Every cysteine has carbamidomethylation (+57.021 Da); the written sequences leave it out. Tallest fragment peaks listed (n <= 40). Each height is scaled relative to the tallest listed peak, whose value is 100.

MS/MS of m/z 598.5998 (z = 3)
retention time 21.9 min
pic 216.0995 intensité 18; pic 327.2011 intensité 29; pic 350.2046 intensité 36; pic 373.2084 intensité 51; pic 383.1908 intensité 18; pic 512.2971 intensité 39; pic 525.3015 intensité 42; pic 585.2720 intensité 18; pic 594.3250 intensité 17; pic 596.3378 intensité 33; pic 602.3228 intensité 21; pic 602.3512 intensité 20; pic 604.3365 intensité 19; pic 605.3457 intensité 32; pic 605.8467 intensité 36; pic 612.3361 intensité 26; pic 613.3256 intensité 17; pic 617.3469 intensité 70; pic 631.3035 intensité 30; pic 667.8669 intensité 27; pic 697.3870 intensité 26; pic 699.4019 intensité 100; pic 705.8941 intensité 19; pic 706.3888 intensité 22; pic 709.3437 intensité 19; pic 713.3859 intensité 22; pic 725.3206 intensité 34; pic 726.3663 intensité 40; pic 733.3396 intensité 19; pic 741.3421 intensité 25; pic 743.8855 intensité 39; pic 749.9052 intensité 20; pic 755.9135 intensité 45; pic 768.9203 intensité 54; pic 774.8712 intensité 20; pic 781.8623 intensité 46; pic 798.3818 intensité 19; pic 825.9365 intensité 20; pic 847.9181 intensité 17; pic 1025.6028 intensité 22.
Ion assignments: y7 (733.3396); y13(2+) (725.3206); y14(2+) (781.8623)
Top candidate: CALNEDTKEN[Deamidated]GDEAVK
Estimated confidence: 50%
Competing matches: none

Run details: The sample material stems from Arabidopsis thaliana. Sample conditions: extract: IgG bead affinity purification, in-gel tryptic digest. Protein digestion was performed with trypsin. Instrument of acquisition: maXis.